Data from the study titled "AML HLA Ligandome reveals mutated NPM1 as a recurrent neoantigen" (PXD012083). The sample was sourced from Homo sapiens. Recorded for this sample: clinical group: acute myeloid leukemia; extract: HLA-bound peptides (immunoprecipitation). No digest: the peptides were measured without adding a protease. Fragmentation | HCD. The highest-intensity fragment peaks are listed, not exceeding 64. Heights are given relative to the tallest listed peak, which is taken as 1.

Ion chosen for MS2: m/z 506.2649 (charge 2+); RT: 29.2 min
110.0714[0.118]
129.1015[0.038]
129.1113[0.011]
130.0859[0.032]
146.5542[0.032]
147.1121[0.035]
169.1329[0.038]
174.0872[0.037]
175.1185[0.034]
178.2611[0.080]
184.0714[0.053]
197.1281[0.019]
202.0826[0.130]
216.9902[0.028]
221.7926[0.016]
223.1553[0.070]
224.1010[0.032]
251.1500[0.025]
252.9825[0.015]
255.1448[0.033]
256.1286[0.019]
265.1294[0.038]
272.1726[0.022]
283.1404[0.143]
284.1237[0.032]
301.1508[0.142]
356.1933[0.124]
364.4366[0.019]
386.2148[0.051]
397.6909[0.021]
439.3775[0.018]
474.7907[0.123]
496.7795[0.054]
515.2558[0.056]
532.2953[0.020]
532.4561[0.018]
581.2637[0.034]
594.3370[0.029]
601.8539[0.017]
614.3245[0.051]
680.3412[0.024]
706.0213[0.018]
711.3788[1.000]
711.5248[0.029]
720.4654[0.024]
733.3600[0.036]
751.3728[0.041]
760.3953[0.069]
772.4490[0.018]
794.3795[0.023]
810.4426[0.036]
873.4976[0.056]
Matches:
1. NSVPVENPR (prob. 0.99)
Modified residues: none
Molecular formula: C42H70N14O15
Theoretical neutral mass: 1010.5145 Da
Precursor mass error: +0.7 ppm
Intensity explained: 61%
Backbone bonds with an ion: 7 of 8
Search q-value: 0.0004
Protein's organism: Homo sapiens
Matched peaks: 169.13 [internal VP-CO], 174.09 [a2+], 175.12 [y1+], 184.07 [b2-H2O+], 197.13 [internal VP], 202.08 [b2+], 255.14 [y2-NH3+], 272.17 [y2+], 283.14 [b3-H2O+], 284.12 [b3-NH3+], 301.15 [b3+], 356.19 [y6++], 386.21 [y3+], 515.26 [y4+], 614.32 [y5+], 711.38 [y6+], 810.44 [y7+]